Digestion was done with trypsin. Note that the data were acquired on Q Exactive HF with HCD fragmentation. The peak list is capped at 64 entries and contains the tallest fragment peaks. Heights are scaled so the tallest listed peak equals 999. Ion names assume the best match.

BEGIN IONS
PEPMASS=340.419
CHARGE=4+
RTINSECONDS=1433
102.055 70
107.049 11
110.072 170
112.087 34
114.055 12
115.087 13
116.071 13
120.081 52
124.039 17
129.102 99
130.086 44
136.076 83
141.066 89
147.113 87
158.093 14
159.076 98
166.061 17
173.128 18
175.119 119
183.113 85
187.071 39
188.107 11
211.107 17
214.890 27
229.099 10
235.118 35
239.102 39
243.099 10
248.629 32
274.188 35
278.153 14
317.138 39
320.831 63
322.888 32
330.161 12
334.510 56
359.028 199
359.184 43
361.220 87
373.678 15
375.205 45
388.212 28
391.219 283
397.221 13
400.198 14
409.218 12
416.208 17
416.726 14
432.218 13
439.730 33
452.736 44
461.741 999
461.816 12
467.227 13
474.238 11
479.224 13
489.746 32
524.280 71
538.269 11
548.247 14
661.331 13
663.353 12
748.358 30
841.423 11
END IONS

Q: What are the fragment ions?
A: 102.06 [imm. E], 110.07 [imm. H], 129.10 [y1-H2O], 130.09 [y1-NH3], 147.11 [y1], 159.08 [a2], 187.07 [b2], 188.11 [y3++], 278.15 [y2], 359.18 [y9+++], 375.21 [y3], 489.75 [y8++], 538.27 [y9++], 841.42 [y7]

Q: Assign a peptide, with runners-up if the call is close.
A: GEPPHSELHPMK
P(correct): 0.99
Alternative assignments: none

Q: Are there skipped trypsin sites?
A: Count: 0.

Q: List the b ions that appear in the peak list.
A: b2.